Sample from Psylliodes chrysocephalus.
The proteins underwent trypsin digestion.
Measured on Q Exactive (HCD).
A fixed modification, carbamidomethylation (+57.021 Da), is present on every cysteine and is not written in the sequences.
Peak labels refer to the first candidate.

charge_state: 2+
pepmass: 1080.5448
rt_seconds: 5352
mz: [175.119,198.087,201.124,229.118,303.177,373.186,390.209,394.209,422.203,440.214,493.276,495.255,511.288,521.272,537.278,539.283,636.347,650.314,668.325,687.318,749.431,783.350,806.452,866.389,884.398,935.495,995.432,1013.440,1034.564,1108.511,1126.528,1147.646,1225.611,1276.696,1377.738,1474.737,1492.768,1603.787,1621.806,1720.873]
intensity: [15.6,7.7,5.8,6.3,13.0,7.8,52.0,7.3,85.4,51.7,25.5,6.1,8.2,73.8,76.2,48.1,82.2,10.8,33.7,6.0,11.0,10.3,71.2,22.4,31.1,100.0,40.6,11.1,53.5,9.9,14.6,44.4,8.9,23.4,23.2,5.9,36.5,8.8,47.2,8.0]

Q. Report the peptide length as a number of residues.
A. It contains 20 residues.

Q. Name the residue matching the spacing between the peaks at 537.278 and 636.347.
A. The step is 99.069; valine (V) has residue mass 99.068 and matches it.

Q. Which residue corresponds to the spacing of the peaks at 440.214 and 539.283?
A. The gap comes to 99.069. The residue that fits is valine (V), residue mass 99.068.

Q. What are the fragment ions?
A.
175.119: y1 +R
303.177: y2 +Q
390.209: y3 +S
537.278: y4 +F
636.347: y5 +V
749.431: y6 +I
806.452: y7 +G
935.495: y8 +E
1034.564: y9 +V
1147.646: y10 +L
1276.696: y11 +E
1377.738: y12 +T
1492.768: y13 +D
1621.806: y14 +E
1720.873: y15 +V
440.214: b5
539.283: b6 +V
668.325: b7 +E
783.350: b8 +D
884.398: b9 +T
1013.440: b10 +E
1126.528: b11 +L
373.186: y3-NH3
1603.787: y14-H2O
422.203: b5-H2O
521.272: b6-H2O
650.314: b7-H2O
866.389: b9-H2O
995.432: b10-H2O
1108.511: b11-H2O
511.288: a6
201.124: internal TV
229.118: internal VE

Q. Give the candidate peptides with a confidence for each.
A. [Gln->pyro-Glu]-QLGGTVEDTELVEGIVFSQR
P(correct): 99%

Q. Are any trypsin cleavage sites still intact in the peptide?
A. There are none.

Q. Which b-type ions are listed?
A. b5, b6, b7, b8, b9, b10 and b11.